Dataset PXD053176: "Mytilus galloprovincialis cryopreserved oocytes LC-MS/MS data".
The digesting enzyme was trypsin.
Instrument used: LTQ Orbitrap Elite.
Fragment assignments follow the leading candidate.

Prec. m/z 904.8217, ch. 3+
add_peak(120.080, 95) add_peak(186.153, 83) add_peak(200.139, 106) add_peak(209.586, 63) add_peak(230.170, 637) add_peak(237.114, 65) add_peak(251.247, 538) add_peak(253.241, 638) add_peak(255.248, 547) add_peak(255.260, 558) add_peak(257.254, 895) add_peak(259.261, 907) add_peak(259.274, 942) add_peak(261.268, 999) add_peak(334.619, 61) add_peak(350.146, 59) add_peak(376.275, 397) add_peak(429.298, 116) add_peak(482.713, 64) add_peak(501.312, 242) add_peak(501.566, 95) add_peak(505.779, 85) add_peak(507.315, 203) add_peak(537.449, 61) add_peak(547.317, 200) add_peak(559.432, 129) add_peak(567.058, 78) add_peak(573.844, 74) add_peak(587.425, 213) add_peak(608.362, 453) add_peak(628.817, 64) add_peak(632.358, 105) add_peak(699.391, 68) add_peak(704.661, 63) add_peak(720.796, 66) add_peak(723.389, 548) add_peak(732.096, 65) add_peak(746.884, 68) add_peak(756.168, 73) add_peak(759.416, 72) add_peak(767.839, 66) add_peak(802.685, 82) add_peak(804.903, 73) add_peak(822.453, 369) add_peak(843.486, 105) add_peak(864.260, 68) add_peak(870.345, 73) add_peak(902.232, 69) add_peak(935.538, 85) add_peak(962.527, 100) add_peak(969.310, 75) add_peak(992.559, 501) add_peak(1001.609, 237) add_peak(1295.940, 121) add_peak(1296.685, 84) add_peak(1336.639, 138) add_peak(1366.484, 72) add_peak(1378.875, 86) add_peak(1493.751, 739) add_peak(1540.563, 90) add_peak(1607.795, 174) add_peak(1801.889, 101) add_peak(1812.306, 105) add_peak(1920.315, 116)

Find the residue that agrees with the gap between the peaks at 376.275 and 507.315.
The spacing comes out at 131.040. That corresponds to methionine (M), residue mass 131.040.

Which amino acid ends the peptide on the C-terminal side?
Lysine, symbol K.

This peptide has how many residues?
Residues: 17.

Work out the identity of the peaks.
y1 +K(tmt) at 376.275 | y2 +M at 507.315 | y3 +T at 608.362 | y4 +D at 723.389 | y5 +V at 822.453 | y6 +I at 935.538 | y7 +G at 992.559 | b1 +(tmt)-K(tmt) at 587.425 | b4 +IWD at 1001.609 | b4²⁺ at 501.312 | b6²⁺ +FD at 632.358 | b8 +DD at 1493.751 | b9 +N at 1607.795 | a1 at 559.432 | Imm-F at 120.080 | cleaved tag at 230.170

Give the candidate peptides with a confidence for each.
(tmt)-K(tmt)IWDFDDDNIGIVDTMK(tmt) (confidence 0.99)

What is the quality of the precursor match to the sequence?
The calculated value is m/z 904.8222, and the resulting error is -0.6 ppm.

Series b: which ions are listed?
b1, b4, b6, b8 and b9.

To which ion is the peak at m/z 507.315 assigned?
The ion y2 gives the peak at m/z 507.315; it corresponds to the last 2 residues (MK), charge 1+.

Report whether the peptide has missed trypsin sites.
1, on the C-terminal side of K1.